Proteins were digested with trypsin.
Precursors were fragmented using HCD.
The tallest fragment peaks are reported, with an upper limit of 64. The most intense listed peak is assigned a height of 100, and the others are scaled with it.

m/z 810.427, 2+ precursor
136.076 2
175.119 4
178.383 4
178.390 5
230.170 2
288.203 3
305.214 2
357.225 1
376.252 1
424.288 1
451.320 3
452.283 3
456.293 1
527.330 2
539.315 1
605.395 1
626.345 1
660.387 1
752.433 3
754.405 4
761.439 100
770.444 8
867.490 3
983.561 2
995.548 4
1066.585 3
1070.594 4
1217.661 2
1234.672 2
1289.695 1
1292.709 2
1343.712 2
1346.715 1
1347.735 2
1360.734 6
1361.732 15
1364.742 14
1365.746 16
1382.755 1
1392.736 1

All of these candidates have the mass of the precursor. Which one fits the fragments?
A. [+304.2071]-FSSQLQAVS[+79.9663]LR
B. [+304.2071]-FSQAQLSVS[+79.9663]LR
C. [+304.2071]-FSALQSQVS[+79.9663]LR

A fits best. For the b and y ions, the match counts are 9 for A, 6 for B and 5 for C.

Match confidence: near certain, 99%
Annotation: 761.439 p-H3PO4(2+) | 1070.594 y10-H3PO4 | 754.405 b4 | 175.119 y1 | 995.548 b6 | 452.283 b1 | 288.203 y2 | 1066.585 b7 | 867.490 b5 | 983.561 y9-H3PO4 | 305.214 cleaved tag | 1234.672 b9-H3PO4 | 527.330 y5-H3PO4 | 357.225 y3-H3PO4 | 539.315 b2 | 626.345 b3 | 424.288 a1 | 456.293 y4-H3PO4